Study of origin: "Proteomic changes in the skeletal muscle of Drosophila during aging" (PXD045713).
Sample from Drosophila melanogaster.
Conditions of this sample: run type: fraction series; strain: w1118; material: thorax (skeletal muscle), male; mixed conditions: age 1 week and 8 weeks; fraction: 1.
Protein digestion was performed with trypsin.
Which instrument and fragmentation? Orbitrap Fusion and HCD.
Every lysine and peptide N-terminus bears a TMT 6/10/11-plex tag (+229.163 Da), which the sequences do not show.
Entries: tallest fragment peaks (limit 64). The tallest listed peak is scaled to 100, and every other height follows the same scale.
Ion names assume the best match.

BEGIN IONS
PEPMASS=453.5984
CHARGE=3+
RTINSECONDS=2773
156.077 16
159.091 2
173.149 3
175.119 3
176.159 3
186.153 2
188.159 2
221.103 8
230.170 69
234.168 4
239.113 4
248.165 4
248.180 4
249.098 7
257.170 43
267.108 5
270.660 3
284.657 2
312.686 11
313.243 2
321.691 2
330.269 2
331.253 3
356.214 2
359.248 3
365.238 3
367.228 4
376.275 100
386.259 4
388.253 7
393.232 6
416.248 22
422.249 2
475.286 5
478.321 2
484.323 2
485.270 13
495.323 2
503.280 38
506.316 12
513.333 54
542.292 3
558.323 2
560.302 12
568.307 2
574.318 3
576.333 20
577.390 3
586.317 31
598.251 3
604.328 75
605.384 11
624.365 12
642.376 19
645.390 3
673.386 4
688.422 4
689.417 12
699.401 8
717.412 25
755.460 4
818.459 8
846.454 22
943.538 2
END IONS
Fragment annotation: 159.091 (imm(W)); 230.170 (tag ion); 239.113 (int(EH-CO)); 249.098 (int(EH-H2O)); 257.170 (y2(2+)); 267.108 (int(EH)); 312.686 (y3-H2O(2+)); 321.691 (y3(2+)); 359.248 (y1-NH3); 376.275 (y1); 388.253 (a1); 416.248 (b1); 475.286 (a2); 485.270 (b2-H2O); 495.323 (y2-H2O); 503.280 (b2); 513.333 (y2); 576.333 (a3); 586.317 (b3-H2O); 604.328 (b3); 624.365 (y3-H2O); 642.376 (y3); 689.417 (a4); 699.401 (b4-H2O); 717.412 (b4); 755.460 (y4); 818.459 (a5); 846.454 (b5); 943.538 (y6)
Proposed peptide: WSTLEHK
ID confidence: firm, 99%
Other contenders: none
Elemental formula: C57[13C]8H101N13[15N]2O16 | Monoisotopic mass: 1357.7760 Da | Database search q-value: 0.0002 | Residues the ladder does not order: none